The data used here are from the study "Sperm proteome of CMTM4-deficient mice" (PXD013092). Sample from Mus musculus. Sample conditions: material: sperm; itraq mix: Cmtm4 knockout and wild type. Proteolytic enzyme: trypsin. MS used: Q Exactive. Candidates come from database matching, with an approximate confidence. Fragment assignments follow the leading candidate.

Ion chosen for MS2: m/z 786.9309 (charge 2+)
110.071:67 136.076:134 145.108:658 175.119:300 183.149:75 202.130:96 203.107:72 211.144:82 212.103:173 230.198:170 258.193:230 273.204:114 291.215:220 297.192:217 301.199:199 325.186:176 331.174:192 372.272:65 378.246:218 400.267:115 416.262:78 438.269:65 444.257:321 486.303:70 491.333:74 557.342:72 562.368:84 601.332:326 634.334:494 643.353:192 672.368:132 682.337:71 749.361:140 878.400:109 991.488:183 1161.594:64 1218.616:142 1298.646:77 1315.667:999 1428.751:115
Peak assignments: y1 +R 175.119; y5 634.334; y6 +D 749.361; y7 +E 878.400; y8 +I 991.488; y10 +GI 1161.594; y11 +G 1218.616; y12 +P 1315.667; b1 +(itraq4)-I 258.193; y12-NH3 1298.646; a1 230.198; internal-PGG 212.103; internal-PGGI 325.186; internal-PGGII 438.269; tag ion 145.108
Proposed peptide: (itraq4)-IPGGIIEDSC(cam)VLR
Probability correct: 99%
Other possibilities: none found
Formula: C65[13C]3H117N18[15N]O21S
Calculated monoisotopic mass: 1571.8463 Da
Precursor mass error: +0.6 ppm
Cleavages seen: 8 of 12
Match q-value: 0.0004
Protein match: T-complex protein 1 subunit gamma (Cct3, P80318)
Protein positions: 204-216
Protein's organism: Mus musculus
Observed mass: 1571.847 Da
Residues the ladder does not order: G4-I5, S9-L12